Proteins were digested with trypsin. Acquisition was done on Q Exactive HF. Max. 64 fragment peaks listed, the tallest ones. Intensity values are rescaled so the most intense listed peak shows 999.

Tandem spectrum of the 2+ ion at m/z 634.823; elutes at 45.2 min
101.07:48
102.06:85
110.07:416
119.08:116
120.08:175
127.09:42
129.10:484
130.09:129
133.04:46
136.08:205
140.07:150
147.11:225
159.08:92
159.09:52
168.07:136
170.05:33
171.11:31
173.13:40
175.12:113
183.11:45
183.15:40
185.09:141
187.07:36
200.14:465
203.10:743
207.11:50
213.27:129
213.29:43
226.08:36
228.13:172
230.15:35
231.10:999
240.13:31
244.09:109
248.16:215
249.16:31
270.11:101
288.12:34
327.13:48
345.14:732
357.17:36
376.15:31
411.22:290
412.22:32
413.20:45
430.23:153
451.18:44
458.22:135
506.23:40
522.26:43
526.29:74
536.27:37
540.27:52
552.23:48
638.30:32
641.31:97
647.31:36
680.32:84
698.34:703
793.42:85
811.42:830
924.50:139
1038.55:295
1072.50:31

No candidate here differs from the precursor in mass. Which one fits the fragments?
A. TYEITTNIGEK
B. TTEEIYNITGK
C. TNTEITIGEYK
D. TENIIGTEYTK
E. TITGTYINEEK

Which one? D, TENIIGTEYTK. Totals of matched b and y ions: 1 for A, 2 for B, 1 for C, 12 for D and 1 for E.

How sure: 0.99
Ions assigned:
y(1) 147.11
y(2) 248.16
y(3) 411.22
y(4) 540.27
y(5) 641.31
y(6) 698.34
y(7) 811.42
y(8) 924.50
y(9) 1038.55
b(2) 231.10
b(3) 345.14
b(4) 458.22
y(1)-H2O 129.10
y(1)-NH3 130.09
y(2)-H2O 230.15
y(4)-H2O 522.26
y(6)-H2O 680.32
b(3)-H2O 327.13
a(2) 203.10
a(4) 430.23
int. GT 159.08
int. IG 171.11
int. NI-CO 200.14
int. EN-H2O 226.08
int. NI 228.13
int. EN 244.09
int. GTE-H2O 270.11
int. GTE 288.12
imm. E 102.06
imm. Y 136.08